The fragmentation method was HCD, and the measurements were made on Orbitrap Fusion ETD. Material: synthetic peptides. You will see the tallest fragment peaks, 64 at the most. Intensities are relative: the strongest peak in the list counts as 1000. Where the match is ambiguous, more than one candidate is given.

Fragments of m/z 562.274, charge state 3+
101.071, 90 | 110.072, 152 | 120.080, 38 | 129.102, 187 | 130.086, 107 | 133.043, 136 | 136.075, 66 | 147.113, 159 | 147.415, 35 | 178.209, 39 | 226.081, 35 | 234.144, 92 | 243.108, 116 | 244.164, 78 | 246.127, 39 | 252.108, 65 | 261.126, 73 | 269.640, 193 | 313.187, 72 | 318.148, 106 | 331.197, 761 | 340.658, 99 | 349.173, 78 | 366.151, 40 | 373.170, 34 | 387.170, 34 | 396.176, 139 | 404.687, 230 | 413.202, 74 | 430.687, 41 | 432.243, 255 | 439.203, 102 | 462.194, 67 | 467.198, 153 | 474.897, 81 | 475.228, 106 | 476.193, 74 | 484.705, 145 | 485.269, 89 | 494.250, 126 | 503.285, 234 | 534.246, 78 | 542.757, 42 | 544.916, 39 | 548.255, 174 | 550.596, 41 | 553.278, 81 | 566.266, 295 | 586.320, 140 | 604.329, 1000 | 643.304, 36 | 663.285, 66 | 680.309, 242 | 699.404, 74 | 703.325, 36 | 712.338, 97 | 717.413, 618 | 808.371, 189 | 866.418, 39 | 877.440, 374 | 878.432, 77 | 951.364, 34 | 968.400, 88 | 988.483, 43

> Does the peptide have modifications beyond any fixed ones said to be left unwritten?
Yes. Modification list: carbamidomethylation on C9.

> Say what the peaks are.
147.113 (y1), 234.144 (y2), 331.197 (y3), 432.243 (y4), 503.285 (y5), 604.329 (y6), 717.413 (y7), 877.440 (y8), 252.108 (b3), 366.151 (b4), 467.198 (b5), 566.266 (b6), 680.309 (b7), 340.658 (b7 2+), 808.371 (b8), 404.687 (b8 2+), 968.400 (b9), 484.705 (b9 2+), 129.102 (y1-H2O), 130.086 (y1-NH3), 313.187 (y3-H2O), 485.269 (y5-H2O), 586.320 (y6-H2O), 699.404 (y7-H2O), 988.483 (y9-NH3), 494.250 (y9-H2O 2+), 548.255 (b6-H2O), 663.285 (b7-NH3), 396.176 (b8-NH3 2+), 951.364 (b9-NH3), 476.193 (b9-NH3 2+), 439.203 (a5), 243.108 (NQ internal), 101.071 (immonium Q), 110.072 (immonium H), 133.043 (immonium C(cam)), 878.432 (y8 M+1)

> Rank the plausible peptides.
GGHNTVNQC[+57.0215]LTATPSK
Posterior probability: 99%
Next best: none in contention

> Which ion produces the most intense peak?
The ion y6 gives the peak at m/z 604.329; it corresponds to the last 6 residues (TATPSK), charge 1+.

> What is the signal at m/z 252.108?
For m/z 252.108, the assignment is b3: the first 3 residues (GGH), charge 1+.

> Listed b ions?
b3, b4, b5, b6, b7, b8 and b9.